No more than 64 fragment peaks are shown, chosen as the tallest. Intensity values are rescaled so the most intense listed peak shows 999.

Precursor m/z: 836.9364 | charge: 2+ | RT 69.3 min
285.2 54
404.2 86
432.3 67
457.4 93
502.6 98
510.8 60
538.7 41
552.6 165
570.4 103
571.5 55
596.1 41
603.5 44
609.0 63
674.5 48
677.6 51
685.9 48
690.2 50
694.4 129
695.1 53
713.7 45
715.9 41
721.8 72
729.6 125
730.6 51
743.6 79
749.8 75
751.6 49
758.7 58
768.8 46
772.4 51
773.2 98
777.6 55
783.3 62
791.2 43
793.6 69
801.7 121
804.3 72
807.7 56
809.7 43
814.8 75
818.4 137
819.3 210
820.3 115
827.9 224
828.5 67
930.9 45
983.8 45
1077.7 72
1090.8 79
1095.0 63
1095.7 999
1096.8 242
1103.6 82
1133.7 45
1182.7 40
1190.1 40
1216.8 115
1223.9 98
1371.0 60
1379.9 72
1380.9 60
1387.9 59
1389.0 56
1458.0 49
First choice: [+57.0215]-ASSFKPTNNVIYFK
ID confidence: more likely than not
Close rivals: none
Observed mass: 1671.858 Da
Peak identities: y3 457.4, y4 570.4, y9 1095.7, y10 1223.9, y11 1371.0, y12 1458.0, y12²⁺ 729.6, y13²⁺ 773.2, b10 1103.6, b11 1216.8, b12 1379.9, y9-H2O 1077.7, b3-H2O 285.2, b4-H2O 432.3, b10²⁺ or y4-H2O 552.6, p-H2O²⁺ 827.9, y9 iso1 1096.8, b12 iso1 1380.9

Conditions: The specimen is from Staphylococcus aureus subsp. aureus str. Newman. Enzyme: trypsin. MS/MS fragmentation: CID. Fragment tolerance: 0.5 m/z.